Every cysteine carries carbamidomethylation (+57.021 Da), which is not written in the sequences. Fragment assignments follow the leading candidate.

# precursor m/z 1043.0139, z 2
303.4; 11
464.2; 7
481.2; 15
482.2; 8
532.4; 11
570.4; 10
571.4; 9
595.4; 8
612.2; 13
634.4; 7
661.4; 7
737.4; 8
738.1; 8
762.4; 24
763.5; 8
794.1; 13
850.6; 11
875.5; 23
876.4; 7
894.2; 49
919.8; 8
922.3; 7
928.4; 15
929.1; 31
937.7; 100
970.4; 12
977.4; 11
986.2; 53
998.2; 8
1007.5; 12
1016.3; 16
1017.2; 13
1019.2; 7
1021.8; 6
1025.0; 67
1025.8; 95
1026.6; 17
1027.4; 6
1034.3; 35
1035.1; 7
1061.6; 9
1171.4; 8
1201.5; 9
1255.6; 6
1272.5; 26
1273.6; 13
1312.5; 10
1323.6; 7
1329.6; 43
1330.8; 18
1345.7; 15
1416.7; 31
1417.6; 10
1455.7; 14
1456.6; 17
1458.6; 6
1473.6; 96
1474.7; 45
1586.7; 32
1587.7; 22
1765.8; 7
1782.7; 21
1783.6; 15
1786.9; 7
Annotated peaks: 303.4 y2; 532.4 y4; 661.4 y5; 762.4 y6; 875.5 y7; 1061.6 y9; 1272.5 y11; 1329.6 y12; 1416.7 y13; 1473.6 y14; 737.4 y14²⁺; 1586.7 y15; 794.1 y15²⁺; 850.6 y16²⁺; 1786.9 y17; 894.2 y17²⁺; 937.7 y18²⁺; 986.2 y19²⁺; 612.2 b6; 1323.6 b14; 1782.7 b18; 1255.6 y11-NH3; 1312.5 y12-NH3; 1455.7 y14-H2O; 1456.6 y14-NH3; 928.4 y18-H2O²⁺; 481.2 b5-H2O; 1007.5 b11-NH3; 1765.8 b18-NH3; 1034.3 parent-H2O²⁺; 763.5 y6 M+1; 876.4 y7 M+1; 1273.6 y11 M+1; 1330.8 y12 M+1; 1417.6 y13 M+1; 1474.7 y14 M+1; 1587.7 y15 M+1; 1783.6 b18 M+1
Match: NPSSIIGSGPNGEITENDRK (firm)
Formula: C85H141N27O34
Source protein: Actin cytoskeleton-regulatory complex protein PAN1 (PAN1, P32521)
Protein positions: 855-874
Species: Saccharomyces cerevisiae

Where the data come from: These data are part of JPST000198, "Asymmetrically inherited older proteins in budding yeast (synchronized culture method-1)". Source species: Saccharomyces cerevisiae. Conditions of this sample: material: daughter cells; treatment: alpha-factor synchronization; time: one cell cycle after G1 release; fraction: fraction 5. The proteins had been digested by trypsin. Data were collected on LTQ Orbitrap. Low-resolution MS/MS; allow 0.5 m/z on fragment masses.